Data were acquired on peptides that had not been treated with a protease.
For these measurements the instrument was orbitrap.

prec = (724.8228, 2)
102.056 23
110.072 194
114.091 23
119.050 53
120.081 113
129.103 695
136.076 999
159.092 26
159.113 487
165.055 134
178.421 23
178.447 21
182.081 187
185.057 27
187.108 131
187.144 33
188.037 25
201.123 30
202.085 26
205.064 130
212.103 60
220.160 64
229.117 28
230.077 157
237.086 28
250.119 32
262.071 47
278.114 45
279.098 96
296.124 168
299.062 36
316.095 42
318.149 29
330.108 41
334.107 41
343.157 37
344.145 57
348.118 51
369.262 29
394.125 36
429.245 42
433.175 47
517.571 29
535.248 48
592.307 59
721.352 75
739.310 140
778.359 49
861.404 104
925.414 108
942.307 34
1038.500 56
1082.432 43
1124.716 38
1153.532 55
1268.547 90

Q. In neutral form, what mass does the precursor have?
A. Result 1447.631 Da; calc: (m/z − 1.00728) × 2.

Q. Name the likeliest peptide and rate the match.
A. SVKNYEGM(ox)IDNY (confidence 0.99)

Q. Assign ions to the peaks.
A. 102.06 [immonium E], 136.08 [immonium Y], 159.11 [a2], 182.08 [y1], 187.11 [b2], 201.12 [int. ID-CO], 205.06 [int. GM(ox)], 229.12 [int. ID], 230.08 [int. DN], 278.11 [y2-H2O], 279.10 [y2-NH3], 296.12 [y2], 316.10 [int. EGM(ox)-H2O], 318.15 [int. GM(ox)I], 334.11 [int. EGM(ox)], 394.13 [y3-NH3], 429.25 [b4], 433.18 [int. GM(ox)ID], 535.25 [int. KNYE], 592.31 [b5], 721.35 [b6], 778.36 [b7], 925.41 [b8], 1038.50 [b9], 1153.53 [b10]

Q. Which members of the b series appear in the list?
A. b2, b4, b5, b6, b7, b8, b9 and b10.

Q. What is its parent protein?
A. Outer dense fiber protein 2 (ODF2, Q5BJF6), residues 535 to 546.

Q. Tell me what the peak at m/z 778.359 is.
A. m/z 778.359 is labelled b7, which refers to the first 7 residues (SVKNYEG), charge 1+.

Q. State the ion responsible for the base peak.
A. m/z: 136.076 | Ion: immonium Y | Description: the immonium ion of tyrosine